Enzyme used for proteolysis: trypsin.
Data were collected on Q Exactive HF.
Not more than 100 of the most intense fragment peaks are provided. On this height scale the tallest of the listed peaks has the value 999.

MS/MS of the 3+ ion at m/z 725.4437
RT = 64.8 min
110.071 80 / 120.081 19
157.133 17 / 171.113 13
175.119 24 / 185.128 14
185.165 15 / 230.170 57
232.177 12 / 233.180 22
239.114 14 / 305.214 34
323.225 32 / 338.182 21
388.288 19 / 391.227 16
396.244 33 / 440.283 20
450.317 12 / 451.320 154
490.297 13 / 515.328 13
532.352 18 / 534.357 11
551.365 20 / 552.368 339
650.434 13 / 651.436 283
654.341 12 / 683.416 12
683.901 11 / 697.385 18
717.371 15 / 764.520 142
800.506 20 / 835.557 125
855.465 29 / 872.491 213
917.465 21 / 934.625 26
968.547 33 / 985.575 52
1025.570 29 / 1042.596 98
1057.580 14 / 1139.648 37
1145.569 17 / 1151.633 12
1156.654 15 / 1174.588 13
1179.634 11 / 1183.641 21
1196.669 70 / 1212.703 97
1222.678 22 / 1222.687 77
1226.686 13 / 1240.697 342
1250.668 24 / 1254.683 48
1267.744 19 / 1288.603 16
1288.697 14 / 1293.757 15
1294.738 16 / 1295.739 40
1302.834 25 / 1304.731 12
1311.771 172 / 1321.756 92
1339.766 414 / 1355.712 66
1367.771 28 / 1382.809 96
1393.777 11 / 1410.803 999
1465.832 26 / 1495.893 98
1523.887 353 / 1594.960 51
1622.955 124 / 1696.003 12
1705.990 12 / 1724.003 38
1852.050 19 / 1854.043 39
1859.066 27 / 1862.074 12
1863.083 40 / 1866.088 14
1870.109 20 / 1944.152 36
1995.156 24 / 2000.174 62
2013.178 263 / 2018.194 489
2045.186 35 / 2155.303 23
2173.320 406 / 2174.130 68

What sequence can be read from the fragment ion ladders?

Since the precursor at m/z 725.4437 has charge 3+, its neutral mass is 2173.309 Da.

y ions: C-terminus first, starting mass water plus a proton (19.018):
y1 451.320: +432.302 = K(+304.21)
y2 552.368: +101.048 = T
y3 651.436: +99.068 = V
y4 764.520: +113.084 = L/I
y5 835.557: +71.037 = A
y6 934.625: +99.068 = V
y? 1302.834: +368.209 = residues not identified by this step
Last y -> MH+ (whole peptide): 871.48 = residues not identified by this step

Reading from the N-terminal end, the b series starts at a proton (1.007):
b2 532.352: +531.345 = possibly A + R, or L/I + N, or Q + V, after taking off the terminal +304.21
b? 872.491: +340.139 = residues not identified by this step
b? 985.575: +113.084 = L/I
b? 1042.596: +57.021 = G
b? 1139.648: +97.052 = P
b? 1240.697: +101.049 = T
b? 1339.766: +99.069 = V
b? 1410.803: +71.037 = A
b? 1523.887: +113.084 = L/I
b? 1622.955: +99.068 = V
b? 1724.003: +101.048 = T
(MH+ - H2O) less the final b ion: 432.30 = K(+304.21)

Partial sequence: {531.345}{340.139}LGPTVALVTK(+304.21). Each L may be isoleucine.

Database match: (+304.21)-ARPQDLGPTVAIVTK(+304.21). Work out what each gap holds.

(+304.21)-AR weighs 531.345, for the gap of 531.345.
PQD weighs 340.138, for the gap of 340.139.
The whole peptide comes to 2173.308 Da, against 2173.309 measured.

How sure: 99%
Peaks accounted for: int AI-CO at 157.133; int LG at 171.113; int AI at 185.128; cleaved tag at 305.214; y1 at 451.320; b2-NH3 at 515.328; b2 at 532.352; y2-H2O at 534.357; y2 at 552.368; y3 at 651.436; b11-NH3²⁺ at 697.385; y4 at 764.520; y5 at 835.557; b5-NH3 at 855.465; b5 at 872.491; y6 at 934.625; b6-NH3 at 968.547; b6 at 985.575; b7-NH3 at 1025.570; b7 at 1042.596; b8 at 1139.648; a9 at 1212.703; b9-H2O at 1222.687; b9 at 1240.697; y10 at 1302.834; a10 at 1311.771; b10-H2O at 1321.756; b10 at 1339.766; a11 at 1382.809; b11-NH3 at 1393.777; b11 at 1410.803; a12 at 1495.893; b12 at 1523.887; a13 at 1594.960; b13 at 1622.955; a14 at 1696.003; b14-H2O at 1705.990; b14 at 1724.003